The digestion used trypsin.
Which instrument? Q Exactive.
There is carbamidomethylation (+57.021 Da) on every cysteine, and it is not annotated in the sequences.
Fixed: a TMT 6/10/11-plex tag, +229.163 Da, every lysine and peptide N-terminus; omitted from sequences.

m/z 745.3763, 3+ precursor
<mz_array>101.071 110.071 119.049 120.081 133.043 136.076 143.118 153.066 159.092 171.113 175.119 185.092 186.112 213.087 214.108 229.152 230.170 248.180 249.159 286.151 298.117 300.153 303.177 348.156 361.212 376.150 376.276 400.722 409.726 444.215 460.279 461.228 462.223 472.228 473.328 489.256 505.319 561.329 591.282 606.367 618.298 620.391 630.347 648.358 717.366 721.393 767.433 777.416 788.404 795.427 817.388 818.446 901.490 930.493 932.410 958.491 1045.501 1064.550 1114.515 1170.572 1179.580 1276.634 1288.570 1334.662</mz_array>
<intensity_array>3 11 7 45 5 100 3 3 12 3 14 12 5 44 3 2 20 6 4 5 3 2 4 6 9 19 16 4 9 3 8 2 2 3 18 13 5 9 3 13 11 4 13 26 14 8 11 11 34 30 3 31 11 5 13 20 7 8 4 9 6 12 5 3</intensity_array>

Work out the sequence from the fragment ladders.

From precursor m/z 745.3763 and charge 3+, the neutral mass comes to 2233.107 Da.

Start at 19.018 (water plus a proton) and follow the y series from the C-terminus:
y1 175.119: +156.101 = R
y2 303.177: +128.058 = Q
y3 489.256: +186.079 = W
y4 618.298: +129.042 = E
y5 717.366: +99.068 = V
y6 788.404: +71.038 = A
y7 901.490: +113.086 = L/I
y8 1064.550: +163.060 = Y
y9 1179.580: +115.030 = D
y10 1276.634: +97.054 = P
MH+ minus the last y ion: 957.48 = residues left unassigned

b series from the N-terminal end, starting value H+ (1.007):
b1 361.212: +360.205 = M with the terminal +229.16
b2 460.279: +99.067 = V
b3 561.329: +101.050 = T
b4 648.358: +87.029 = S
b5 795.427: +147.069 = F
b6 958.491: +163.064 = Y
b8 1170.572: +212.081 = a gap that may be D + P (this step gives no order)

Result: MVTSFYPDYIAVEWQR, 2233.108 Da (calculated). Note that the steps do not separate L from I.

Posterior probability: 0.99
Peak identities: 136.076: Y immonium, 120.081: F immonium, 213.087: int PD, 788.404: y_6, 795.427: b_5, 648.358: b_4, 958.491: b_6, 230.170: tag ion, 376.150: int YPD, 175.119: y_1, 717.366: y_5, 630.347: b_4-18, 489.256: y_3, 185.092: int PD-28, 159.092: W immonium, 1276.634: y_10, 767.433: a_5, 618.298: y_4, 901.490: y_7, 777.416: b_5-18, 561.329: b_3, 1170.572: b_8, 361.212: b_1, 1064.550: y_8, 460.279: b_2, 1179.580: y_9, 930.493: a_6, 286.151: y_2-17, 303.177: y_2, 472.228: y_3-17, 143.118: int AV-28, 171.113: int AV, 101.071: Q immonium, 300.153: int AVE